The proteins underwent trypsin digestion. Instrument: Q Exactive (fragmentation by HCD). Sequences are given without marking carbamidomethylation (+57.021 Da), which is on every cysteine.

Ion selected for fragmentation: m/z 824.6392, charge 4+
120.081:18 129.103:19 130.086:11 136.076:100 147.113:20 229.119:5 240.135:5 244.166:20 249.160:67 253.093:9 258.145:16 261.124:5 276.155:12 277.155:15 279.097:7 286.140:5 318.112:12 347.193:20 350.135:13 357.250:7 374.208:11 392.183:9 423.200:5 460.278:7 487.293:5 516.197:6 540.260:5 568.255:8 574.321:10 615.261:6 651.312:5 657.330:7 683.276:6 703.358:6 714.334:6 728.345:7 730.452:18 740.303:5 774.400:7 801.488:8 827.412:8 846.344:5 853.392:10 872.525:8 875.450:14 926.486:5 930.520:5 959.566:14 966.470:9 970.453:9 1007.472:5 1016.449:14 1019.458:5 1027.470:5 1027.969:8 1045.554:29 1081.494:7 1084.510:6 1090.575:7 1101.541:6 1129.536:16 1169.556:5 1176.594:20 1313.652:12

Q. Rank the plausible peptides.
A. {"IYDAMLHDGLIDSFNNYHMGITAENIAEK": 0.99}

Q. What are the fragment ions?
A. 120.081 = imm. F, 129.103 = y1-H2O, 130.086 = y1-NH3, 136.076 = imm. Y, 147.113 = y1, 229.119 = ID internal, 249.160 = a2, 253.093 = HD internal, 258.145 = y2-H2O, 276.155 = y2, 277.155 = b2, 279.097 = YD internal, 286.140 = DGL internal, 318.112 = DAM internal, 347.193 = y3, 350.135 = YDA internal, 392.183 = b3, 423.200 = LHDG internal, 460.278 = y4, 574.321 = y5, 657.330 = y12(2+), 703.358 = y6, 774.400 = y7, 853.392 = b15(2+), 875.450 = y8, 1007.472 = b27(3+), 1016.449 = b9, 1027.470 = y18(2+), 1027.969 = y18(2+) 13C, 1045.554 = y10, 1101.541 = a10, 1129.536 = b10, 1176.594 = y11, 1313.652 = y12

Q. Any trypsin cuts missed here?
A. No, none.

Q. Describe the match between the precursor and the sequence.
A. -1.5 ppm, based on a calculated m/z of 824.6404.